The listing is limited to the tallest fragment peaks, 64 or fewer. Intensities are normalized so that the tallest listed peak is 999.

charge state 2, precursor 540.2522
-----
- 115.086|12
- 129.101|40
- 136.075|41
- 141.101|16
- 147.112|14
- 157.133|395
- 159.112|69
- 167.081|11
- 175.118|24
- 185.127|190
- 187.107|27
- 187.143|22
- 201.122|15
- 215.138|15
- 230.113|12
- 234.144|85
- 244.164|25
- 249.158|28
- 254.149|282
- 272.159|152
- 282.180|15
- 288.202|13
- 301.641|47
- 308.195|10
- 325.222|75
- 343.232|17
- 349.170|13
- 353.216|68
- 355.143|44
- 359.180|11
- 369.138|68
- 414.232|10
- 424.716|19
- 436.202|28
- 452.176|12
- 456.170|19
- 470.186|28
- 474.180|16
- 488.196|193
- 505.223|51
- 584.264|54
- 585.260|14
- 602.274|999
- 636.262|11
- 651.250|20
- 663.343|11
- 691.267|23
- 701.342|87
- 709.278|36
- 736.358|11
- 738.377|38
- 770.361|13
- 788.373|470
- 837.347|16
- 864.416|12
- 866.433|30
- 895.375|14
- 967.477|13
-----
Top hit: ALSVP[+15.9949]C[+57.0215]SDSK (highly likely, 90%)
Neutral mass: 1078.490 Da
Matched peaks: 129.101 (y(1)-H2O), 147.112 (y(1)), 157.133 (a(2)), 185.127 (b(2)), 234.144 (y(2)), 244.164 (a(3)), 254.149 (b(3)-H2O), 272.159 (b(3)), 349.170 (y(3)), 353.216 (b(4)-H2O), 355.143 (y(6)^2), 436.202 (y(4)), 691.267 (y(6)-H2O), 709.278 (y(6)), 895.375 (y(8))

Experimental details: For digestion, trypsin was used. MS instrument: Orbitrap Fusion Lumos | fragmentation: HCD.